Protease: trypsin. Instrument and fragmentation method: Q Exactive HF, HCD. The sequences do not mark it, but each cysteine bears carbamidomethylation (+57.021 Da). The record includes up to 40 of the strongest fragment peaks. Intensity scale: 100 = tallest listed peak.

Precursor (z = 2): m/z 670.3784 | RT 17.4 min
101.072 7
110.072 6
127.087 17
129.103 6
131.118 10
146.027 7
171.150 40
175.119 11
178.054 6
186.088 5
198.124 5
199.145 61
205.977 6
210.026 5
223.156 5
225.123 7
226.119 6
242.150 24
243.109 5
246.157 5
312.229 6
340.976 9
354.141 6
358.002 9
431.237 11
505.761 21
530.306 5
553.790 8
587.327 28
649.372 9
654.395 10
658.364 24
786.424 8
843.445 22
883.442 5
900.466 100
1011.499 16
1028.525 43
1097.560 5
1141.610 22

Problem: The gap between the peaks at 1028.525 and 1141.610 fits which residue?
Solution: A gap of 113.085 fits leucine or isoleucine (L/I), residue mass 113.084.

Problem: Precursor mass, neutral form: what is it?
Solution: Subtract 1.00728 from the m/z and multiply the result by 2: 1338.742 Da.

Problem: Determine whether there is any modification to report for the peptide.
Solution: No modification to report.

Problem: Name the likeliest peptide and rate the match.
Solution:
1) VVIQGGQAGVNAAR 99%

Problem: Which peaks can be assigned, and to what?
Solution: 900.466: y10; 199.145: b2; 1028.525: y11; 171.150: a2; 587.327: y6; 242.150: internal-IQ; 658.364: y7; 843.445: y9; 1141.610: y12; 1011.499: y11-NH3; 175.119: y1; 431.237: y4; 786.424: y8; 101.072: imm(Q); 312.229: b3; 243.109: internal-QGG; 186.088: internal-QG; 246.157: y2; 530.306: y5; 883.442: y10-NH3

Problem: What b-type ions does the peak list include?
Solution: b2 and b3.

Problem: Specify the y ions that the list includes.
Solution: y1, y2, y4, y5, y6, y7, y8, y9, y10, y11 and y12.

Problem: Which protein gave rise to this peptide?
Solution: ATP citrate lyase, alpha subunit (aclA, A0A0S4KLD0), residues 11 to 24.

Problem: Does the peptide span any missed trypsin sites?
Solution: None.